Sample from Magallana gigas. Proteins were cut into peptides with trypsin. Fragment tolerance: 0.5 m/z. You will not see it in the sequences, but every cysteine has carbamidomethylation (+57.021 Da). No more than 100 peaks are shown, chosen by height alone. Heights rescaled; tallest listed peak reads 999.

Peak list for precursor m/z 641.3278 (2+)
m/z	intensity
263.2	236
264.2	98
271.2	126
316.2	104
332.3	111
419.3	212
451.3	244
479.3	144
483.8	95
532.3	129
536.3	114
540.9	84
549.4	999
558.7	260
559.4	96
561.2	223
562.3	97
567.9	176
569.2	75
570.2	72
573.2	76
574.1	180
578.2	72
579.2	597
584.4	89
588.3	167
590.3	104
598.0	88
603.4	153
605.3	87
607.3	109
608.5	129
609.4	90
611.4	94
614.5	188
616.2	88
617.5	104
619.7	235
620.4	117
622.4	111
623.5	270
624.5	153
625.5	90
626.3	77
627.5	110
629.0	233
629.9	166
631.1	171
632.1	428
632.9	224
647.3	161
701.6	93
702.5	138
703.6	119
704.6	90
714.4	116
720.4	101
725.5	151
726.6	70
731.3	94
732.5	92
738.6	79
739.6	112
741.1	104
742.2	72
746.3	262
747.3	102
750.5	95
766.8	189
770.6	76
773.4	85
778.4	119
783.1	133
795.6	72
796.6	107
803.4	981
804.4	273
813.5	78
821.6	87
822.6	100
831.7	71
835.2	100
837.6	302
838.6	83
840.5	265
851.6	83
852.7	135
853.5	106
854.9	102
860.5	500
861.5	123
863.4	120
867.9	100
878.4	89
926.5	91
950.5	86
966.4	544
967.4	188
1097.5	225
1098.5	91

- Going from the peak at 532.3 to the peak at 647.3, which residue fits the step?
  Measured gap 115.0 versus residue mass 115.0: a match to aspartate (D).

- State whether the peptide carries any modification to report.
  Modifications to report: none.

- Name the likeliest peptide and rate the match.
  LAMYGVDLSNAK
Confidence: very high, 99%

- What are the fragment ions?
  y4+ = 419.3; y5+ = 532.3; y6+ = 647.3; y7+ = 746.3; y8+ = 803.4; y9+ = 966.4; y10+ = 1097.5; y10++ = 549.4; b3+ = 316.2; b4+ = 479.3; b5+ = 536.3; b8+ = 863.4; b9+ = 950.5; precursor-H2O++ = 632.1; y7+ 13C = 747.3; y8+ 13C = 804.4; y9+ 13C = 967.4; y10+ 13C = 1098.5

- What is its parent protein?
  Band 4.1-like protein 3 (CGI_10012680, K1Q988), residues 222 to 233 (other genes whose proteins hold it: 3).

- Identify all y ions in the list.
  y4, y5, y6, y7, y8, y9 and y10.